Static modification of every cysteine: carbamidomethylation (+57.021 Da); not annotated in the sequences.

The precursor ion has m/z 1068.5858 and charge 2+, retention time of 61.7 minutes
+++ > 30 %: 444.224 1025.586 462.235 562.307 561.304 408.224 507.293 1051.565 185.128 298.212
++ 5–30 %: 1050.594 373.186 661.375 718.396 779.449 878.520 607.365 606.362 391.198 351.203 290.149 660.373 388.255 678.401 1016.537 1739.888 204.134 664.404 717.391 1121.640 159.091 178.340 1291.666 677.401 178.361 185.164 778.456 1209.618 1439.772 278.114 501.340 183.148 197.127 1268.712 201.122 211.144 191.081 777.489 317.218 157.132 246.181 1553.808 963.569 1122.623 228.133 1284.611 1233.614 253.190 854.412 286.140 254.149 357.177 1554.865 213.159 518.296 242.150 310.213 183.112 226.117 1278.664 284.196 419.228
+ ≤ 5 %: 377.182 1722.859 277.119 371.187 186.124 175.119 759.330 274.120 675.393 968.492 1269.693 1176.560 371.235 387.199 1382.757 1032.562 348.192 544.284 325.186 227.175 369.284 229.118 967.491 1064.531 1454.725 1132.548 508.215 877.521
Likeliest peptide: IALVGENGNFASWLYIAAVK, probable, 90%
Modified residues: none
Elemental formula: C101H154N24O27
Error: +7.3 ppm
Measured neutral mass: 2135.157 Da
Specificity: one end was not made by the enzyme
Residues the ladder does not order: I1-A2, G5-E6, V19-K20
Annotated peaks: y2 246.181, y3 317.218, y4 388.255, y5 501.340, y6 664.404, y7 777.489, y8 963.569, y9 1050.594, y10 1121.640, y11 1268.712, y12 1382.757, y13 1439.772, y14 1553.808, y16 1739.888, b2 185.128, b3 298.212, y4-NH3 371.235, y16-NH3 1722.859, b14-H2O 1454.725, a2 157.132, imm. W 159.091

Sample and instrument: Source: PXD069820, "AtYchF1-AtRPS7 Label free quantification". The sample material stems from Arabidopsis thaliana. Total protein from 11-day-old whole seedlings, chloroform-methanol precipitation, urea lysis, DTT/iodoacetamide, overnight tryptic digestion, C18 desalting; label-free LC-MS/MS on an Orbitrap Fusion Lumos. Sample details: material: whole seedlings; time: 11 days old. Cleavage enzyme: trypsin. Instrument and fragmentation method: Orbitrap Fusion Lumos, HCD.